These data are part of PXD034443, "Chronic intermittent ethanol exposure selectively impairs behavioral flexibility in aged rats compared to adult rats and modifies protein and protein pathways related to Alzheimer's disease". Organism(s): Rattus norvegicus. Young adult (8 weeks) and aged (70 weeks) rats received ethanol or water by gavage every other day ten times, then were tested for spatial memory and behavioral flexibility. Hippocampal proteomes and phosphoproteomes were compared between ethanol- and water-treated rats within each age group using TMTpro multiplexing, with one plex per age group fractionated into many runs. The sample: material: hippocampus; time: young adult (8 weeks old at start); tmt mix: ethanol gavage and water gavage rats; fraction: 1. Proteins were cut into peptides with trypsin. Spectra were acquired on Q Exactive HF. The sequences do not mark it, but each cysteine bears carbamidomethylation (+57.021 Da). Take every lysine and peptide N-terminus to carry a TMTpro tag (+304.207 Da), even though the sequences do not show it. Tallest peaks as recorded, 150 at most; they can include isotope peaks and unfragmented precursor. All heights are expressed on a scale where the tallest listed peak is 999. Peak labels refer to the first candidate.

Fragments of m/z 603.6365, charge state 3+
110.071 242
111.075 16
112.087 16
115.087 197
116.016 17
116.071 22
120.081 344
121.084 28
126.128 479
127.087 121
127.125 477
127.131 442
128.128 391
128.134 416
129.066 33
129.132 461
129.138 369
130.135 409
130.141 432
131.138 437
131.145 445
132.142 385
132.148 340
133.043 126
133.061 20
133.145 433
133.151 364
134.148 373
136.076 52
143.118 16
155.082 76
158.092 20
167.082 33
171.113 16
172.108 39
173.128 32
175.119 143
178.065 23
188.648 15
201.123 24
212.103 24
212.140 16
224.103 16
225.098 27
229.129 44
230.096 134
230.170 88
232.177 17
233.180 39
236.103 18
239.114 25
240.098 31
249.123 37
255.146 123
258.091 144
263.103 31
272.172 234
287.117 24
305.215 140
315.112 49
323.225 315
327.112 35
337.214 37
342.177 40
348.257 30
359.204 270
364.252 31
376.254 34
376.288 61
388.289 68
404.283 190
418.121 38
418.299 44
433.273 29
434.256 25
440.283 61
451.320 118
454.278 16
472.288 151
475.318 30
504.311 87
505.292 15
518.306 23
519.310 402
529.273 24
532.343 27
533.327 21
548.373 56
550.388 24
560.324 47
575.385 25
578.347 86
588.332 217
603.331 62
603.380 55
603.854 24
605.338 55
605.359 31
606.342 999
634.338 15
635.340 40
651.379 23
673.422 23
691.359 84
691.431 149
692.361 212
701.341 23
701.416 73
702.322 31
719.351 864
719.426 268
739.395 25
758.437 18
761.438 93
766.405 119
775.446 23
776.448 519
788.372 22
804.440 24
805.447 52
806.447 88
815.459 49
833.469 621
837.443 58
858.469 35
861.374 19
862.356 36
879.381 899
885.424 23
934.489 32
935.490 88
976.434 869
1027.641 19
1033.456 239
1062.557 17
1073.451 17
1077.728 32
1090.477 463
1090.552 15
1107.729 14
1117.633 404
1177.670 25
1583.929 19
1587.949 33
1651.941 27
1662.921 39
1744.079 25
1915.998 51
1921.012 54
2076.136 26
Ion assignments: 175.119: y1, 272.172: y2, 359.204: y3, 472.288: y4, 719.351: y6, 879.381: y7, 976.434: y8, 1033.456: y9, 1090.477: y10, 404.283: b1, 519.310: b2, 606.342: b3, 719.426: b4, 776.448: b5, 833.469: b6, 1090.552: b8, 158.092: y1-NH3, 255.146: y2-NH3, 342.177: y3-NH3, 454.278: y4-H2O, 701.341: y6-H2O, 702.322: y6-NH3, 861.374: y7-H2O, 862.356: y7-NH3, 1073.451: y10-NH3, 588.332: b3-H2O, 701.416: b4-H2O, 758.437: b5-H2O, 815.459: b6-H2O, 376.288: a1, 578.347: a3, 691.431: a4, 1062.557: a8, 127.087: int. GP-CO, 143.118: int. LG-CO, 155.082: int. GP, 171.113: int. LG, 173.128: int. SL-CO, 201.123: int. SL, 212.103: int. GGP, 230.096: int. PC-CO, 258.091: int. PC, 315.112: int. GPC, 418.121: int. PCC, 112.087: immonium R-NH3, 133.043: immonium C(cam), 305.215: whole tag, 126.128: tag reporter, 127.125: tag reporter, 127.131: tag reporter, 128.128: tag reporter, 128.134: tag reporter, 129.132: tag reporter, 129.138: tag reporter, 130.135: tag reporter, 130.141: tag reporter, 131.138: tag reporter, 131.145: tag reporter, 132.142: tag reporter, 132.148: tag reporter, 133.145: tag reporter, 133.151: tag reporter, 134.148: tag reporter
Matches:
1. VDSLGGPCCSLSPR (firm, 99%)
PTMs: only the fixed ones
Monoisotopic mass: 1807.8881 Da
Intensity explained: 77%
Bonds covered: 12 of 13
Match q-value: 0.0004
Observed mass: 1807.888 Da